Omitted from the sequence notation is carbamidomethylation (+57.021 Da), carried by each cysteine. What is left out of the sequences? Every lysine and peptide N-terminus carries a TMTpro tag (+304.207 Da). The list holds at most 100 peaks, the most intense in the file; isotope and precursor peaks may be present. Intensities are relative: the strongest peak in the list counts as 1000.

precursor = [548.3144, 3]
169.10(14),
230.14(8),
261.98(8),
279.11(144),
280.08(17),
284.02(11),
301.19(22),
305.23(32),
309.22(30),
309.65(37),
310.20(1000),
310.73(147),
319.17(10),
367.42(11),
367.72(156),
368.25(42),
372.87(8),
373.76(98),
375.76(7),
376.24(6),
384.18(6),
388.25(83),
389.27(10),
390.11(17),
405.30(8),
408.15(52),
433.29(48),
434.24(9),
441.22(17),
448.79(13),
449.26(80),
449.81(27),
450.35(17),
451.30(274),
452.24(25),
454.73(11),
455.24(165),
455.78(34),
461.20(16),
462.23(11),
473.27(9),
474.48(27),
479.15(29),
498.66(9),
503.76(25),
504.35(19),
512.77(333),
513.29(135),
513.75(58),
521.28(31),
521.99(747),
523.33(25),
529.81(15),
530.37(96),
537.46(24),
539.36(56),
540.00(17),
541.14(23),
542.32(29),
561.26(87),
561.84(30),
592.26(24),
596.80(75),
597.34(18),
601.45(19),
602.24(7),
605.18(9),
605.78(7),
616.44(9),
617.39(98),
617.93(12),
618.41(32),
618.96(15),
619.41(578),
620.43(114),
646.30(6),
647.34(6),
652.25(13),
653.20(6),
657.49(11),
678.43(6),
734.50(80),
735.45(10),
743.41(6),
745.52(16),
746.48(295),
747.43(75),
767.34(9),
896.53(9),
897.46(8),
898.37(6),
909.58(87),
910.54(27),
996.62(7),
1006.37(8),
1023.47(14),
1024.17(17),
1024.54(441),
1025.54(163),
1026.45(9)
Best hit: QLAEYDPAK, firm
Formula: C62[13C]14H121N13[15N]4O22
Calculated mass: 1641.9223 Da
Precursor error: -0.6 ppm
Explained intensity: 61%
Bond coverage: 6 of 8
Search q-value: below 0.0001
Protein: Oligopeptide ABC transporter, periplasmic oligopeptide-binding protein OppA (KY5_5861c, A0A291QGP2)
Residues: 513-521
Organism: Streptomyces formicae
Neutral mass: 1641.921 Da
Stretches of unproven order: Q1-A3
What each peak is:
| m/z | ion |
|---|---|
| 451.30 | y1 |
| 619.41 | y3 |
| 310.20 | y3++ |
| 734.50 | y4 |
| 367.72 | y4++ |
| 449.26 | y5++ |
| 617.39 | b3 |
| 746.48 | b4 |
| 373.76 | b4++ |
| 909.58 | b5 |
| 455.24 | b5++ |
| 1024.54 | b6 |
| 512.77 | b6++ |
| 561.26 | b7++ |
| 503.76 | b6-H2O++ |
| 542.32 | p-H2O+++ |
| 452.24 | y1 isotope |
| 620.43 | y3 isotope |
| 735.45 | y4 isotope |
| 747.43 | b4 isotope |
| 910.54 | b5 isotope |
| 1025.54 | b6 isotope |

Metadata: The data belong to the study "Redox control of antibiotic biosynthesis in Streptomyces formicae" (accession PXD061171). The analysed material came from Streptomyces formicae. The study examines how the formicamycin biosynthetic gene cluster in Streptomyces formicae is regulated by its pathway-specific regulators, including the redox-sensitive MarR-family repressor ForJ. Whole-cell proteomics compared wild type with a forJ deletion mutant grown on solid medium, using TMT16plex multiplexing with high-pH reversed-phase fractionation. The proteins had been digested by trypsin. Setup: Orbitrap Eclipse, CID. MS2 resolution: low (0.5 m/z tolerance).